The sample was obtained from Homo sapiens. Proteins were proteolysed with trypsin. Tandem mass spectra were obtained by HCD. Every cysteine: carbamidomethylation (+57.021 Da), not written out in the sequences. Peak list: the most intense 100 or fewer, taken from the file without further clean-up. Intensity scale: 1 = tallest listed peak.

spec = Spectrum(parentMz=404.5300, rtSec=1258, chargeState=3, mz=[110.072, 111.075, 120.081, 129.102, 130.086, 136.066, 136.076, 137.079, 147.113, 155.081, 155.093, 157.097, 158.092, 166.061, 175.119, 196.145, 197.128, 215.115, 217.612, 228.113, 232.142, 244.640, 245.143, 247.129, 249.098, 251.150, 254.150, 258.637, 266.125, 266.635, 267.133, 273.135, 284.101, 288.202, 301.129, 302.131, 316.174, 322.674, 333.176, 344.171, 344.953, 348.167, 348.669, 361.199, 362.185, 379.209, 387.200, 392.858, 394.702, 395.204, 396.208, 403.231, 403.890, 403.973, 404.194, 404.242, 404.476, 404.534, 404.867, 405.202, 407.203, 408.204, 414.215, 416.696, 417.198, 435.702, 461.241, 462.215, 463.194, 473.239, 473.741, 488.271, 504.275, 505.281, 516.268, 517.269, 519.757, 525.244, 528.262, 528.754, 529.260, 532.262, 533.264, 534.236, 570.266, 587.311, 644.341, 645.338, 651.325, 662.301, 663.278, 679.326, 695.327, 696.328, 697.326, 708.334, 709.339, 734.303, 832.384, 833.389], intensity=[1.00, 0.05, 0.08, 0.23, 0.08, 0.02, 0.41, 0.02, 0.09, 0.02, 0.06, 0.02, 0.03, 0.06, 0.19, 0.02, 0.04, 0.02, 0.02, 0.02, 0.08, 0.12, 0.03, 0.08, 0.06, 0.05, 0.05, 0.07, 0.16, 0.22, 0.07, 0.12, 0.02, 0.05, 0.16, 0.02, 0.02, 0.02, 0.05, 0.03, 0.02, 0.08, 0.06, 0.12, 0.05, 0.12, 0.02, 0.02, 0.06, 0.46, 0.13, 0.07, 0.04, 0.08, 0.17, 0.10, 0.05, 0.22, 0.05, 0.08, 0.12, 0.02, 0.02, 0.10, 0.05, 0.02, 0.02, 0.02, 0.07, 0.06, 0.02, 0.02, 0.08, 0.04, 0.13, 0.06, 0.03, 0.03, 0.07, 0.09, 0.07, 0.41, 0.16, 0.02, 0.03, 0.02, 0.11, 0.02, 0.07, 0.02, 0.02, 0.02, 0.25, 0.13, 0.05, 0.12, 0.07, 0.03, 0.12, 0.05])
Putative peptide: HQIHYHYGR isolated at M+1
Match probability: 90%
Alternatives: none
Mods: none
Monoisotopic mass: 1209.5792 Da
From protein: Interferon-induced protein with tetratricopeptide repeats 5 (IFIT5, Q13325)
Neutral mass: 1210.568 Da (M+1 peak)
Residues the ladder does not order: H1-Q2
Labelled peaks:
immonium H	110.072
y3	395.204
y4	532.262
immonium Y	136.076
y5	695.327
y4++	266.635
y1	175.119
y4 isotope	533.264
b2	266.125
int(HY)	301.129
b4	516.268
y5 isotope	696.328
y3 isotope	396.208
b3-H2O	361.199
b3	379.209
y6	832.384
int(HY-CO)	273.135
y6++	416.696
y8-NH3++	528.754
y2	232.142
y5++	348.167
y8-NH3++ isotope	529.260
b4++	258.637
b2-NH3	249.098
y5++ isotope	348.669
y7++	473.239
b4 isotope	517.269
y6 isotope	833.389
immonium H isotope	111.075
y6++ isotope	417.198
int(IH)	251.150
y5 2nd isotope	697.326
b3-NH3	362.185
y1-NH3	158.092
y2-NH3	215.115
int(IHY)	414.215
int(HY) isotope	302.131
b5	679.326
y7++ isotope	473.741
a4	488.271
immonium Y isotope	137.079
b5-NH3	662.301